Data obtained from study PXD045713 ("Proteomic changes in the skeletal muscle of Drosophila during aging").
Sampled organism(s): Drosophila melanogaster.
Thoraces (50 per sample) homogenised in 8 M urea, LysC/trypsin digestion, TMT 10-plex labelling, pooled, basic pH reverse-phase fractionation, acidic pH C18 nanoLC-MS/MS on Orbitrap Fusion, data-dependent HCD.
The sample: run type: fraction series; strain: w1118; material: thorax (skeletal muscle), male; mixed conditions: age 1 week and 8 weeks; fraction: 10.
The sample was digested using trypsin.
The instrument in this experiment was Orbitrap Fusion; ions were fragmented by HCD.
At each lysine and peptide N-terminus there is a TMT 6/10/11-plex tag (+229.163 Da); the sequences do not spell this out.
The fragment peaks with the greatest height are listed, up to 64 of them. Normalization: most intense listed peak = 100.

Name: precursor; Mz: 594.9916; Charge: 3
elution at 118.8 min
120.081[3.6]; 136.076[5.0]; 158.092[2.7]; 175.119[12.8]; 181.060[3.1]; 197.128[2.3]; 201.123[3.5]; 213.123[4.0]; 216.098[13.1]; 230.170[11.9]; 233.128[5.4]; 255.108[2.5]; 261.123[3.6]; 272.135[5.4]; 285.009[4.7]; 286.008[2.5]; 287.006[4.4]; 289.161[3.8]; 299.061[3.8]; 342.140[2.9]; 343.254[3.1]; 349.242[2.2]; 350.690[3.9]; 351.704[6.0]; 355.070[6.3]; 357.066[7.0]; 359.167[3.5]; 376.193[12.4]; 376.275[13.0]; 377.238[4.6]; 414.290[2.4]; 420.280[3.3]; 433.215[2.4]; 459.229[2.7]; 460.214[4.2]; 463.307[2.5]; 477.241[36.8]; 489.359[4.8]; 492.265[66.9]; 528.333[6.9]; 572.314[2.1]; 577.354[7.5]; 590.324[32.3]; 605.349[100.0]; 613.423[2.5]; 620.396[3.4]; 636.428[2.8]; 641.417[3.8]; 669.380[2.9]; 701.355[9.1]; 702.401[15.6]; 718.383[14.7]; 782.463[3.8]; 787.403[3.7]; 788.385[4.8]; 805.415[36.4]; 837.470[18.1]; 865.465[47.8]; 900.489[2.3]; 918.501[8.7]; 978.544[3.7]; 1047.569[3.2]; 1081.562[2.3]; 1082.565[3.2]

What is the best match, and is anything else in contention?
FDLPYLSQLTSNR
Reliability: 0.99
Close rivals: none

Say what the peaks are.
  120.081 imm F
  136.076 imm Y
  158.092 y1-NH3
  175.119 y1
  201.123 internal LS
  216.098 internal SQ
  230.170 cleaved tag
  233.128 internal PY-CO
  261.123 internal PY
  272.135 y2-NH3
  289.161 y2
  349.242 a1
  350.690 y6-H2O++
  359.167 y3-NH3
  376.193 y3
  377.238 b1
  459.229 y4-H2O
  460.214 y4-NH3
  477.241 y4
  492.265 b2
  572.314 y5-H2O
  577.354 a3
  590.324 y5
  605.349 b3
  701.355 y6-NH3
  702.401 b4
  718.383 y6
  787.403 y7-H2O
  788.385 y7-NH3
  805.415 y7
  837.470 a5
  865.465 b5
  900.489 y8-H2O
  918.501 y8
  978.544 b6
  1047.569 b7-H2O
  1081.562 y9

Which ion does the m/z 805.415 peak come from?
It is y7 at m/z 805.415: the last 7 residues (SQLTSNR), charge 1+.

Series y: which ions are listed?
y1, y2, y3, y4, y5, y6, y7, y8 and y9.